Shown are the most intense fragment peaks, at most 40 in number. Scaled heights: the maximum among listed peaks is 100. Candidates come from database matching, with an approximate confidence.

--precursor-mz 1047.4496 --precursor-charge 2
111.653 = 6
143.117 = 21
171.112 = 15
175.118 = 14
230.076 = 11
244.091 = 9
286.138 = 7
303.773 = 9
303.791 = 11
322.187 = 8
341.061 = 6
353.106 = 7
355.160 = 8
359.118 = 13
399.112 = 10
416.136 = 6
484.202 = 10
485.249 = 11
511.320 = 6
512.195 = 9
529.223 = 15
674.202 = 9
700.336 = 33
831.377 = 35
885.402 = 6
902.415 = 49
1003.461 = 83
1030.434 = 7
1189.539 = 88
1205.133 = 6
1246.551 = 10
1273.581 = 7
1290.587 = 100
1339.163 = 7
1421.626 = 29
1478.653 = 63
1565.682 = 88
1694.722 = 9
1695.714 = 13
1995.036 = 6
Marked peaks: 143.117: a2, 171.112: b2, 175.118: y1, 230.076: internal DN, 244.091: internal NE, 286.138: b3, 322.187: y2, 359.118: internal DNE, 485.249: y3, 512.195: b5-NH3, 529.223: b5, 700.336: y5, 831.377: y6, 902.415: y7, 1003.461: y8, 1189.539: y9, 1290.587: y10, 1421.626: y11, 1478.653: y12, 1565.682: y13, 1694.722: y14, 1695.714: y14 M+1
Candidates:
  GIDNESGMTWTAMNTYFR: near certain, 99%
Modifications: none
Calculated monoisotopic mass: 2092.8983 Da
Precursor mass error: -6.5 ppm
Backbone bonds with an ion: 15 of 17
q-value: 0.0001
Source protein: Cytolysin tenebrosin-B (P30834)
Residues: 71-88
Termini: one end was not made by the enzyme
Stretches of unproven order: G1-I2, N14-T15

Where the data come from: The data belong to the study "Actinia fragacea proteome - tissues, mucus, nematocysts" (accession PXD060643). The analysed material came from Actinia fragacea. Sample details: extract: SDT buffer protein extract, trypsin digest. Proteolytic enzyme: trypsin. Fragmentation: HCD; instrument: Q Exactive HF.